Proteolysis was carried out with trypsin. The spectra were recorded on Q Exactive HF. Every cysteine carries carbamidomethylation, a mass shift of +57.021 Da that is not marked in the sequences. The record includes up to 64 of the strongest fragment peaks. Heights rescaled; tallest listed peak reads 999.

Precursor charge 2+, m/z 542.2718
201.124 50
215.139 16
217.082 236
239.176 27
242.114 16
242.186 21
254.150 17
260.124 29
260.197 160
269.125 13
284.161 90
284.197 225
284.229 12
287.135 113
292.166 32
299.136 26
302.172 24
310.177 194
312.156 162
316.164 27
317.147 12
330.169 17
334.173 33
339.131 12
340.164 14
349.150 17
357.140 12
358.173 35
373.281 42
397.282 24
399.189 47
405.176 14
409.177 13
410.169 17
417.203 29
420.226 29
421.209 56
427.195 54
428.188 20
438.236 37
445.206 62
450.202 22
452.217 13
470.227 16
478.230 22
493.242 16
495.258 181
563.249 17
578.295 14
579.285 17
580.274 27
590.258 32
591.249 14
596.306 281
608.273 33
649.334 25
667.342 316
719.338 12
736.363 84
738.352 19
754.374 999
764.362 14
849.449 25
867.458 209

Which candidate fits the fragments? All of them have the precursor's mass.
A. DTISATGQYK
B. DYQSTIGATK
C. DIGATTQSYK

A; DTISATGQYK.

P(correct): 0.99
Annotated peaks:
int(IS)	201.124
int(TI)	215.139
b2	217.082
int(SAT-H2O)	242.114
int(SAT)	260.124
int(TGQ-H2O)	269.125
int(TGQ)	287.135
y2-H2O	292.166
a3	302.172
y2	310.177
b3-H2O	312.156
int(SATG)	317.147
b3	330.169
y6^2	334.173
int(GQY)	349.150
int(ATGQ)	358.173
b4-H2O	399.189
b4	417.203
y3-H2O	420.226
y3-NH3	421.209
y3	438.236
int(TGQY)	450.202
b5-H2O	470.227
y4-NH3	478.230
y4	495.258
y5-H2O	578.295
y5-NH3	579.285
y5	596.306
y6-H2O	649.334
y6	667.342
y7-H2O	736.363
y7	754.374
y8-H2O	849.449
y8	867.458